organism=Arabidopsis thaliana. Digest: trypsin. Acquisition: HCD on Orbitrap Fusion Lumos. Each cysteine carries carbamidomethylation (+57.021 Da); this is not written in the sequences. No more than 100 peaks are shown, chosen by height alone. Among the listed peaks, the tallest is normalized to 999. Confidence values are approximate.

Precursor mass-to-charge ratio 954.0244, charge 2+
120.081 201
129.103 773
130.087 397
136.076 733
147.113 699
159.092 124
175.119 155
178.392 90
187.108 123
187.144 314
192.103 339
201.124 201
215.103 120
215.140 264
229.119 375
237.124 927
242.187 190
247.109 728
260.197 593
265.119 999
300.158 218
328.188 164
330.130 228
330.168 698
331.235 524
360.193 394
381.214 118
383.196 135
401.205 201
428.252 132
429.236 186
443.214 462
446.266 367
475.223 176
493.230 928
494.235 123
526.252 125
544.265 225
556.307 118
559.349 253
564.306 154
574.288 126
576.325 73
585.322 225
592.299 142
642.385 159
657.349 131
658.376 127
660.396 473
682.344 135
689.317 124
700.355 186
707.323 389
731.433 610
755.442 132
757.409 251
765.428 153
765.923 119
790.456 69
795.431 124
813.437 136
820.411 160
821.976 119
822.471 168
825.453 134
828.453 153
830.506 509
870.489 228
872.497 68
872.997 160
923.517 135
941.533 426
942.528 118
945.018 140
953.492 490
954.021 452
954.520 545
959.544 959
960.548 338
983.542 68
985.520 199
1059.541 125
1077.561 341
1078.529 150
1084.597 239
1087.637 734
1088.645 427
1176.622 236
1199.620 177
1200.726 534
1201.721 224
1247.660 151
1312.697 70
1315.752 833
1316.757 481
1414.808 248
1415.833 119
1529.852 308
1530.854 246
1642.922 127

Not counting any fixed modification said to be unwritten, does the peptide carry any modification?
Modifications to report: none.

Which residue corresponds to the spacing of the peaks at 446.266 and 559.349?
It works out to 113.083, which fits leucine or isoleucine (L/I) (residue mass 113.084).

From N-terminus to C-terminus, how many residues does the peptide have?
17 residues in total.

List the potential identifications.
YTLDVDLKEVATLDALK, 99%

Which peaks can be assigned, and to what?
y1-H2O = 129.10, y1-NH3 = 130.09, Y immonium = 136.08, y1 = 147.11, internal DV-CO = 187.11, internal TL-CO = 187.14, internal LD-CO = 201.12, internal DV = 215.10, internal TL = 215.14, internal LD = 229.12, a2 = 237.12, y2-H2O = 242.19, b2-H2O = 247.11, y2 = 260.20, b2 = 265.12, internal EVA = 300.16, internal LDV = 328.19, internal DVD = 330.13, internal TLD = 330.17, y3 = 331.24, b3-H2O = 360.19, internal EVAT = 401.21, y4-H2O = 428.25, y4-NH3 = 429.24, internal LDVD = 443.21, y4 = 446.27, b4-H2O = 475.22, b4 = 493.23, b4 isotope = 494.24, y5 = 559.35, a5 = 564.31, b5-H2O = 574.29, b5 = 592.30, y6-H2O = 642.39, y12^2+ = 658.38, y6 = 660.40, b6-H2O = 689.32, b6 = 707.32, y7 = 731.43, y14^2+ = 765.43, y14^2+ isotope = 765.92, b7 = 820.41, y15^2+ = 821.98, y15^2+ isotope = 822.47, y8 = 830.51, y16^2+ = 872.50, y9-H2O = 941.53, y9-H2O isotope = 942.53, precursor-H2O^2+ = 945.02, precursor^2+ = 954.02, precursor^2+ isotope = 954.52, y9 = 959.54, y9 isotope = 960.55, b9-H2O = 1059.54, b9 = 1077.56, y10 = 1087.64, y10 isotope = 1088.65, b10 = 1176.62, y11 = 1200.73, y11 isotope = 1201.72, b11 = 1247.66, y12 = 1315.75, y12 isotope = 1316.76, y13 = 1414.81, y14 = 1529.85, y14 isotope = 1530.85, y15 = 1642.92

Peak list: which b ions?
b2, b4, b5, b6, b7, b9, b10 and b11.

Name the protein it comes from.
Large ribosomal subunit protein eL27y (RPL27B, Q8LCL3), residues 85 to 101.

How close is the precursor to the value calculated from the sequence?
The computed m/z is 954.0222; the error is therefore +2.3 ppm.